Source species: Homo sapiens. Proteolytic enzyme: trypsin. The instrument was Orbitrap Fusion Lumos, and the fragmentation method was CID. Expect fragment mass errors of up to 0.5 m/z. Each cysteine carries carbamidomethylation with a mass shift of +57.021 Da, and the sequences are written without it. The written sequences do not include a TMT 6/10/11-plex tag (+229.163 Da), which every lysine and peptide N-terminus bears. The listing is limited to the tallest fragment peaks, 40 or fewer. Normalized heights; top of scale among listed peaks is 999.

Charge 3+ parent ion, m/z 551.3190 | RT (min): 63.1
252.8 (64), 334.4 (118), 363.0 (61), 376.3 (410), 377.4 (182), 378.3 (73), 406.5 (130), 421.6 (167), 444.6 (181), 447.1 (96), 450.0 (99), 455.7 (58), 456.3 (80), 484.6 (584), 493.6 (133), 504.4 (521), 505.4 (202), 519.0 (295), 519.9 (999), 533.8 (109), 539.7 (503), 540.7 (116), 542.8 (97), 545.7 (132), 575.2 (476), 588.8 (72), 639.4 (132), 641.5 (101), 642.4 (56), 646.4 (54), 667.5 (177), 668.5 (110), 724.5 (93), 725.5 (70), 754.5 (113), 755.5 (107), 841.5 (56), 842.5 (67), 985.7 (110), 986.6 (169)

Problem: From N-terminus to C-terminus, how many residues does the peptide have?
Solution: Peptide length = 11 residues.

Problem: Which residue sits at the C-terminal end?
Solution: K = lysine.

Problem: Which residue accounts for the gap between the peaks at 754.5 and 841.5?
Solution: The gap equals 87.0 and corresponds to serine (S), which has a residue mass of 87.0.

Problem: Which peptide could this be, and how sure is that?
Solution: QPSVLSSGYQK
Reliability: near certain

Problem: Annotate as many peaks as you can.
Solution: b8-H2O^2 484.6; y2 504.4; b9^2 575.2; y1 376.3; y2+i 505.4; y3 667.5; b6^2 421.6; b8^2 493.6; precursor-H2O^3 545.7; y5^2 406.5; y3^2 334.4; b5 754.5; b8 985.7; b4 641.5; y6^2 450.0; y4 724.5; y2^2 252.8; y4^2 363.0; b7-H2O^2 455.7; b4+i 642.4; b6 841.5

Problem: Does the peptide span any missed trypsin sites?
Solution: None were missed.